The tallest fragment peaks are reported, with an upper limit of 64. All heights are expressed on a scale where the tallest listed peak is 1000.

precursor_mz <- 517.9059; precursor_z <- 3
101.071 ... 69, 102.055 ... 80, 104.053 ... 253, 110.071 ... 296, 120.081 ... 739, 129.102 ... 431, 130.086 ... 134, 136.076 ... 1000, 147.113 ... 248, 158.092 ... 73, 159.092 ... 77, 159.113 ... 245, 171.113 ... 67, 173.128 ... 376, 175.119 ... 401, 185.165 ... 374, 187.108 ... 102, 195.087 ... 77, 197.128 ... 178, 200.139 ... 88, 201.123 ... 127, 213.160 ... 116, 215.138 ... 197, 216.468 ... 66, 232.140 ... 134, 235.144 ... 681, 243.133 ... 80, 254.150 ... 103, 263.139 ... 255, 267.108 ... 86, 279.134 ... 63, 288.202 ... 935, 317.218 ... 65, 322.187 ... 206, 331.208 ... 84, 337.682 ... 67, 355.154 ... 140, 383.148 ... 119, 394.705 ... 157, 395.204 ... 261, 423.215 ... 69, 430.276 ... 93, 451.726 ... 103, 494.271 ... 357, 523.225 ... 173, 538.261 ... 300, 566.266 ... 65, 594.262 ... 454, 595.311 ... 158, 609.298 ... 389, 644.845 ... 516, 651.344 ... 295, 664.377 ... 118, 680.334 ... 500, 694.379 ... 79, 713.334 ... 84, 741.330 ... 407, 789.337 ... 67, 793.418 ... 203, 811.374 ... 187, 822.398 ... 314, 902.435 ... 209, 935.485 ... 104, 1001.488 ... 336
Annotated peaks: 136.076 (imm Y), 120.081 (imm F), 680.334 (y_6), 594.262 (b_6), 741.330 (b_7), 175.119 (y_1), 609.298 (y_5), 494.271 (y_4), 110.071 (imm H), 395.204 (y_3), 104.053 (imm M), 811.374 (y_7), 523.225 (b_5), 232.140 (y_2), 267.108 (b_2), 713.334 (a_7), 102.055 (imm E), 158.092 (y_1-17), 101.071 (imm Q), 566.266 (a_6)
Peptide: HEQGAAFMADVYGR
Match probability: 99%
Other contenders: none found
Mods: none | Molecular formula: C67H98N20O21S | Monoisotopic mass: 1550.6936 Da | Explained intensity: 41% | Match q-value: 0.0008 | Observed mass: 1550.696 Da | Order not shown by the fragments: H1-E2, Q3-A5

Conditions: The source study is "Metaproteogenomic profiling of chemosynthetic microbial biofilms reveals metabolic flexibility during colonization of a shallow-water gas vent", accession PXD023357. Conditions of this sample: organism: microbial mat metagenome (Epsilon- and Gammaproteobacteria); material: filamentous microbial biofilm; setting: shallow-water marine gas vent, about 3 m depth; extract: total protein, Laemmli buffer and urea, in-gel trypsin digest; method: label-free nanoLC-MS/MS, C18, Q Exactive HF, data-dependent acquisition. The peptides come from proteins digested with trypsin.